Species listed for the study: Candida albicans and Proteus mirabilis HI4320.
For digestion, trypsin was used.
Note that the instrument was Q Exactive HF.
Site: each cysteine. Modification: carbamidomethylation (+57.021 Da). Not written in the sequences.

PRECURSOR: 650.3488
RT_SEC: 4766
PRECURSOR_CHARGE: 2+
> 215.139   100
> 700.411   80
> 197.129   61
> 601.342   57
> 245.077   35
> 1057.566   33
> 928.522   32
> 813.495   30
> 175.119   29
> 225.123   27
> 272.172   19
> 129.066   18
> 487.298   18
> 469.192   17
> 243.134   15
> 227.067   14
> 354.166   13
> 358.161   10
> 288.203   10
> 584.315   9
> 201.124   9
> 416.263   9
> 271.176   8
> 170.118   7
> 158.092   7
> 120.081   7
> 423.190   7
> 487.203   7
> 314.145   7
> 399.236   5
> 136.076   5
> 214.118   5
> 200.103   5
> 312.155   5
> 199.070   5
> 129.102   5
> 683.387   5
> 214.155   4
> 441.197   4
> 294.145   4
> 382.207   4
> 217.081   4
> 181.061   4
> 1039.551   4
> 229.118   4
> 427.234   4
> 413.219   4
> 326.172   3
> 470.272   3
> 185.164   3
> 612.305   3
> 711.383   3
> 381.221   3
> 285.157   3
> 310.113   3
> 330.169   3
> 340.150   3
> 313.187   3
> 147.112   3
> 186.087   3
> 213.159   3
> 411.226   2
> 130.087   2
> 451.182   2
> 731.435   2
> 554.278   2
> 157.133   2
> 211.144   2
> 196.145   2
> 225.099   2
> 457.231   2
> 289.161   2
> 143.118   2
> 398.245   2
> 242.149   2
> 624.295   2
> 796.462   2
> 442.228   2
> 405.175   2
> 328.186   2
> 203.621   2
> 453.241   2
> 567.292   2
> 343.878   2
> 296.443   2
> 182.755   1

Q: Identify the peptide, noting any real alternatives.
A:
1. EIEDIVNAQIR - 0.99

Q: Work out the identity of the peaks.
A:
  215.139 a2
  700.411 y6
  601.342 y5
  245.077 internal ED
  1057.566 y9
  928.522 y8
  813.495 y7
  175.119 y1
  225.123 b2-H2O
  487.298 y4
  469.192 b4-H2O
  243.134 b2
  227.067 internal ED-H2O
  354.166 b3-H2O
  358.161 internal IED
  288.203 y2
  584.315 y5-NH3
  201.124 internal DI-CO
  416.263 y3
  271.176 y2-NH3
  158.092 y1-NH3
  487.203 b4
  314.145 internal NAQ
  399.236 y3-NH3
  214.118 internal VN
  200.103 internal AQ
  683.387 y6-NH3
  214.155 internal QI-CO
  217.081 internal ED-CO
  1039.551 y9-H2O
  229.118 internal DI
  470.272 y4-NH3
  185.164 internal IV-CO
  285.157 internal VNA
  340.150 internal IED-H2O
  313.187 internal AQI
  186.087 internal NA
  213.159 internal IV
  457.231 internal EDIV
  242.149 internal QI
  796.462 y7-NH3
  442.228 internal DIVN
  328.186 internal DIV